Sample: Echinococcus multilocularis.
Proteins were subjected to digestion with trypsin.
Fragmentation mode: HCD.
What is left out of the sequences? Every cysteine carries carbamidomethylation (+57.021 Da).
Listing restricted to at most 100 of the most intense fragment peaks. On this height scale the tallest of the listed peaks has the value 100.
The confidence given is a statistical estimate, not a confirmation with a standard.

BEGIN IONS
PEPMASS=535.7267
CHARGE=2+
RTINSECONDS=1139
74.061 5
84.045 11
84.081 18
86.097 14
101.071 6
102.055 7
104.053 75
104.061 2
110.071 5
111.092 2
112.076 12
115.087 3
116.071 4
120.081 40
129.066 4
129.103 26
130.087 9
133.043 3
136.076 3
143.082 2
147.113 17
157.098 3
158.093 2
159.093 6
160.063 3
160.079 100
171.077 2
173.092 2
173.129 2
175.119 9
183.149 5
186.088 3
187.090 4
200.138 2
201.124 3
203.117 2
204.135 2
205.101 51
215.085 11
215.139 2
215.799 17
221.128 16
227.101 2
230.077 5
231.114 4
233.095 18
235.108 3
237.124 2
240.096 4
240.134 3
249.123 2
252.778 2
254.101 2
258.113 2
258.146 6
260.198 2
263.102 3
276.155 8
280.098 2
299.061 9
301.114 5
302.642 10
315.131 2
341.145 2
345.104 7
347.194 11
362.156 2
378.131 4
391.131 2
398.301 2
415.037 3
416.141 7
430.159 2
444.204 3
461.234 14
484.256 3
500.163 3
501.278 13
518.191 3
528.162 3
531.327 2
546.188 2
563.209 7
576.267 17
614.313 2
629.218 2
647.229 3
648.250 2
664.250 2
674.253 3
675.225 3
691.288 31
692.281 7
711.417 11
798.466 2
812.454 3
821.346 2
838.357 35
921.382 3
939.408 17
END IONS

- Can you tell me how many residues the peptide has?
  It has 9 residues.

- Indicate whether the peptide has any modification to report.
  Negative.

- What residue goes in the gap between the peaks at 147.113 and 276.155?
  A difference of 129.042 is observed; it matches glutamate (E), residue mass 129.043.

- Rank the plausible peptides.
  MTFDDNAEK [secure, 99%]

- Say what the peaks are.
  y(1)+ (147.113); y(2)+ (276.155); y(3)+ (347.194); y(4)+ (461.234); y(5)+ (576.267); y(6)+ (691.288); y(7)+ (838.357); y(8)+ (939.408); b(2)+ (233.095); y(1)-H2O+ (129.103); y(1)-NH3+ (130.087); y(2)-H2O+ (258.146); y(4)-NH3+ (444.204); b(2)-H2O+ (215.085); b(3)-H2O+ (362.156); a(2)+ (205.101); int NA-CO (158.093); int NA (186.088); int TF-CO (221.128); int DN (230.077); int TF-H2O (231.114); int FD-CO (235.108); int TF (249.123); int FD (263.102); int DNA (301.114); int NAE (315.131); int DDN (345.104); int FDD (378.131); int DDNA (416.141); int DNAE (430.159); T immonium (74.061); E-H2O immonium (84.045); K-NH3 immonium (84.081); E immonium (102.055); M immonium (104.053); F immonium (120.081)

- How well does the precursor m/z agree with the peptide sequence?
  Referenced to the computed m/z of 535.7266, the error is +0.2 ppm.

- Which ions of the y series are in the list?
  y1, y2, y3, y4, y5, y6, y7 and y8.